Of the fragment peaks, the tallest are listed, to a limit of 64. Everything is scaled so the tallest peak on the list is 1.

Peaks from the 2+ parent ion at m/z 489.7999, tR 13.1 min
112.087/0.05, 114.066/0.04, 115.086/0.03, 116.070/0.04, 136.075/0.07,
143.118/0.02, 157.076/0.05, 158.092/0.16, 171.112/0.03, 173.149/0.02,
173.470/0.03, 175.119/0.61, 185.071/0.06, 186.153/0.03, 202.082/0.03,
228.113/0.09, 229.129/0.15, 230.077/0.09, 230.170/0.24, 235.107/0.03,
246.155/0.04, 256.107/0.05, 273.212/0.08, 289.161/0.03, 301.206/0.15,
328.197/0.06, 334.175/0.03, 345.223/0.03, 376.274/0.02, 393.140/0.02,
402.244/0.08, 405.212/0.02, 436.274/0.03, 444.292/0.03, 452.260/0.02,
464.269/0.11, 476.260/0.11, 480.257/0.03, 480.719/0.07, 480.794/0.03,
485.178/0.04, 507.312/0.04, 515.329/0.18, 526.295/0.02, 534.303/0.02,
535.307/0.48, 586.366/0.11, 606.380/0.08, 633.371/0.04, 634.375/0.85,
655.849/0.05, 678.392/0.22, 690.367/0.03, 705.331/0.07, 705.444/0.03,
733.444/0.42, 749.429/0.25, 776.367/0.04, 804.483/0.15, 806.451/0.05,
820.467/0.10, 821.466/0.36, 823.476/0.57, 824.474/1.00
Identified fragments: 175.12 = y1, 246.16 = y2, 345.22 = y3, 444.29 = y4, 515.33 = y5, 678.39 = y6, 301.21 = b1, 464.27 = b2, 535.31 = b3, 634.38 = b4, 733.44 = b5, 804.48 = b6, 158.09 = y1-17, 229.13 = y2-17, 328.20 = y3-17, 273.21 = a1, 436.27 = a2, 507.31 = a3, 606.38 = a4, 705.44 = a5, 480.79 = p-18(2+), 143.12 = int AV-28, 171.11 = int AV, 235.11 = int YA, 334.18 = int YAV, 112.09 = imm. R-17, 136.08 = imm. Y, 230.17 = cleaved tag
Match: [TMT6plex]-AYAVVAR (0.99)
Precursor error: -0.9 ppm | Bond coverage: 6 of 6 | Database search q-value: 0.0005 | Taxon: Chaetomium thermophilum

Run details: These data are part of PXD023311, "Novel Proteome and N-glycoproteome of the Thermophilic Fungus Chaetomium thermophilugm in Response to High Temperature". Organism: Thermochaetoides thermophila. Sample conditions: strain: CGMCC 3.17990; material: mycelium; medium: CCM medium; time: 3 days growth; temperature: 30, 50 and 55 °C mixed in one TMT set; fraction: 4. Proteolysis was carried out with trypsin. Peptides were fragmented with HCD and the spectra were recorded on Q Exactive Plus.